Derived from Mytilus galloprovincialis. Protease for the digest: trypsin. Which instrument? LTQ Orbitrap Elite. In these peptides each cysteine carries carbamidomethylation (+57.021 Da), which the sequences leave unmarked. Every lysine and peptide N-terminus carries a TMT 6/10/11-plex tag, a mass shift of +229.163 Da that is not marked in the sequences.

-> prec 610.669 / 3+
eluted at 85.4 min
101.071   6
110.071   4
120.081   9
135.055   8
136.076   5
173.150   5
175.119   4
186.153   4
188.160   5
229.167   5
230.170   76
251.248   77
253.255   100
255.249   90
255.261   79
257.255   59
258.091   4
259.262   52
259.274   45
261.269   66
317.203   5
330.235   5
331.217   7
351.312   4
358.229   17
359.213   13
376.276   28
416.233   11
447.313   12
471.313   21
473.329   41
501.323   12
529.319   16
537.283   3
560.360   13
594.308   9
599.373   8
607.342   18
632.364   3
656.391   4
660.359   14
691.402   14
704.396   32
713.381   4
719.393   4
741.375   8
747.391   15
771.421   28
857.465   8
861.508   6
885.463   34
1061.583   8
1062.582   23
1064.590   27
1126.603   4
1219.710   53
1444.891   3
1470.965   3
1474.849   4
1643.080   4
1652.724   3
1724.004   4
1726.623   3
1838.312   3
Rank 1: QLQGDNIQPCAK [very high, 99%]
PTMs: only the fixed ones
Calculated mass: 1828.9871 Da
Share of listed intensity explained: 24%
Cleavages seen: 10 of 11
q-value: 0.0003
Order not shown by the fragments: I7-Q8
Peak assignments:
| m/z | ion |
|---|---|
| 230.170 | tag ion |
| 885.463 | b6 |
| 704.396 | y4 |
| 771.421 | b5 |
| 376.276 | y1 |
| 471.313 | b2 |
| 607.342 | y3 |
| 358.229 | b1 |
| 447.313 | y2 |
| 857.465 | a6 |
| 599.373 | b3 |
| 101.071 | imm Q |
| 330.235 | a1 |
| 656.391 | b4 |
| 1126.603 | b8 |